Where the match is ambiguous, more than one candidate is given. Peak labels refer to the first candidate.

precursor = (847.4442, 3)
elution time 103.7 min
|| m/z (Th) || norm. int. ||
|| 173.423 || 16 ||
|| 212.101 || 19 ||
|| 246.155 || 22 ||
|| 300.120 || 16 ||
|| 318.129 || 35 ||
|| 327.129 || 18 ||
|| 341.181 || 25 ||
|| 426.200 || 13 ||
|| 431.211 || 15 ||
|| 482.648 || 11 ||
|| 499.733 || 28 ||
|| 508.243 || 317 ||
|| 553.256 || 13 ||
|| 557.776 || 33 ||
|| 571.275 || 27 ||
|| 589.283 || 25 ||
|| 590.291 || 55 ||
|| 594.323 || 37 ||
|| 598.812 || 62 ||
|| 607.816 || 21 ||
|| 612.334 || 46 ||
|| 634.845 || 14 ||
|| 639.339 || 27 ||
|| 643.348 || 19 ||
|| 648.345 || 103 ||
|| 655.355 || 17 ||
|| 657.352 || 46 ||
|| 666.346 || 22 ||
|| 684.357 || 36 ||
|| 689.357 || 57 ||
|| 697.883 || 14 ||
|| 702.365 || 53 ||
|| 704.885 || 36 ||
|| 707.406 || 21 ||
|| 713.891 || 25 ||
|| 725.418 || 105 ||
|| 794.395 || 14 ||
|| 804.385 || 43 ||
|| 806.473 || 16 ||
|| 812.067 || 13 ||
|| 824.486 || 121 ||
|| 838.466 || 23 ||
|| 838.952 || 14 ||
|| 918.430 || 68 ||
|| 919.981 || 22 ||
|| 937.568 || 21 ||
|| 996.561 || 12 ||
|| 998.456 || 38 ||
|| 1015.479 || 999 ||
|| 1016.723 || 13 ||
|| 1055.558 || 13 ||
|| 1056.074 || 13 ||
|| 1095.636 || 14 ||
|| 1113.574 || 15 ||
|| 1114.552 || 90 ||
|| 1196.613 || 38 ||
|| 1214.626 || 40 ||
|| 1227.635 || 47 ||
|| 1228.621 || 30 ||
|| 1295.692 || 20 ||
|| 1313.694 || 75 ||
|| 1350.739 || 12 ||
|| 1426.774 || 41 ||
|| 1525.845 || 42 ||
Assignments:
  246.16 y2 +AR
  590.29 y5 +TNE
  689.36 y6 +V
  804.39 y7 +D
  918.43 y8 +N
  1015.48 y9 +P
  508.24 y9^2+
  1114.55 y10 +V
  557.78 y10^2+
  1227.64 y11 +L
  919.98 y17^2+
  1055.56 y20^2+ +SAL
  318.13 b3 +TTD
  431.21 b4 +L
  589.28 b6 +SA
  702.37 b7 +L
  1113.57 b11
  1214.63 b12 +T
  607.82 b12^2+
  1313.69 b13 +V
  657.35 b13^2+
  1426.77 b14 +L
  713.89 b14^2+
  1525.85 b15 +V
  998.46 y9-NH3
  499.73 y9-NH3^2+
  300.12 b3-H2O
  571.28 b6-H2O
  684.36 b7-H2O
  1196.61 b12-H2O
  598.81 b12-H2O^2+
  1295.69 b13-H2O
  648.35 b13-H2O^2+
  704.89 b14-H2O^2+
  212.10 int. PN
  327.13 int. PND
  341.18 int. PDK
  426.20 int. VPND
  612.33 int. PDKATV
Top candidate: TTDLSALPDKATVLVPNDVTNEAR
Posterior probability: 99%
Mods: none
Formula: C108H182N30O40
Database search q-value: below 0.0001
Protein match: NLPA lipoprotein (CLOSTASPAR_03653, C0D313)
Residues: 155-178
Organism: [Clostridium] asparagiforme
Precursor neutral mass: 2539.311 Da

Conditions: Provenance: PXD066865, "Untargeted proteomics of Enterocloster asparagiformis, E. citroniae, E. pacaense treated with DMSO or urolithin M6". The sample: material: cell lysate; treatment: vehicle (DMSO); time: 4 h. Enzyme used for proteolysis: trypsin. The measurements were made on Orbitrap Fusion.